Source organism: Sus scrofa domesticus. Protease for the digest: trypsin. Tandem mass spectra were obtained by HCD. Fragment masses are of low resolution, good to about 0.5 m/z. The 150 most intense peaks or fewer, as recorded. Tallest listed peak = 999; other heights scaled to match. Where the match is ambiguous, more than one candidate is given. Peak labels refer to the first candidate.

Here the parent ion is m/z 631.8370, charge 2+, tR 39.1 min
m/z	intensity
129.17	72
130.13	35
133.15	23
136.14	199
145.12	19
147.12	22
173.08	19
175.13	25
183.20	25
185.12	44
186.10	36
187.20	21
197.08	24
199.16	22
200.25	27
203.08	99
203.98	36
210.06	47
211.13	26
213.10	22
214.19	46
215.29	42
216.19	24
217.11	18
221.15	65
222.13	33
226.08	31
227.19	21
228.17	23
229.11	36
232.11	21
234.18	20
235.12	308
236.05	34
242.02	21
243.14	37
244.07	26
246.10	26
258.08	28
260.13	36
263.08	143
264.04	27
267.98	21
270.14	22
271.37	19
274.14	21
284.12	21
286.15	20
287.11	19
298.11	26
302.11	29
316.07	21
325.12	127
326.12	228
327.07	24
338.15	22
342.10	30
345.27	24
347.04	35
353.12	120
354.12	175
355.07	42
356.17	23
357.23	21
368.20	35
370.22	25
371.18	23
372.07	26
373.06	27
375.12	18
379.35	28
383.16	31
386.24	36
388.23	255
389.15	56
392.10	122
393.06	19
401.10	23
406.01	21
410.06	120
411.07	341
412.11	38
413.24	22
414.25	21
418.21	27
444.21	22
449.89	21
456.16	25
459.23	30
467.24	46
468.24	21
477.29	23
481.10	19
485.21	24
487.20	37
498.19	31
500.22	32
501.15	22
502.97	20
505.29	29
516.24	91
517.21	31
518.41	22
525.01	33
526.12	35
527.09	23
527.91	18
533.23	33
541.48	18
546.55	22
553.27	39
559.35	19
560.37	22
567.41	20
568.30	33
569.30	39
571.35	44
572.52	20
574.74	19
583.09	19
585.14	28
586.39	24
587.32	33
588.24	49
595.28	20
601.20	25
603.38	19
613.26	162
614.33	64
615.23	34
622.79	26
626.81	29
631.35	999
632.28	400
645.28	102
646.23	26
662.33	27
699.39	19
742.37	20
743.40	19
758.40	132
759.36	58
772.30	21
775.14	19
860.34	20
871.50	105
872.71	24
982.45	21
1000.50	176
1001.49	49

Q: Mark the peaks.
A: 147.12 y1 +K, 234.18 y2 +S, 388.23 y4 +PG, 459.23 y5 +A, 516.24 y6 +G, 645.28 y7 +E, 758.40 y8 +L, 871.50 y9 +I, 1000.50 y10 +E, 263.08 b2 +YV, 392.10 b3 +E, 505.29 b4 +I, 129.17 y1-H2O, 274.14 y3-NH3, 370.22 y4-H2O, 498.19 y6-H2O, 982.45 y10-H2O, 487.20 b4-H2O, 235.12 a2, 477.29 a4, 389.15 y4 iso1, 393.06 b3 iso1, 517.21 y6 iso1, 646.23 y7 iso1, 759.36 y8 iso1

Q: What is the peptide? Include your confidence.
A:
  YVEILEGAPGSK, 99%

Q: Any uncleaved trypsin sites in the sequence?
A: The peptide contains none.

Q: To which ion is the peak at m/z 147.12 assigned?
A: m/z 147.12, ion y1, the last residue (K), charge 1+.

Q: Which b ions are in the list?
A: b2, b3 and b4.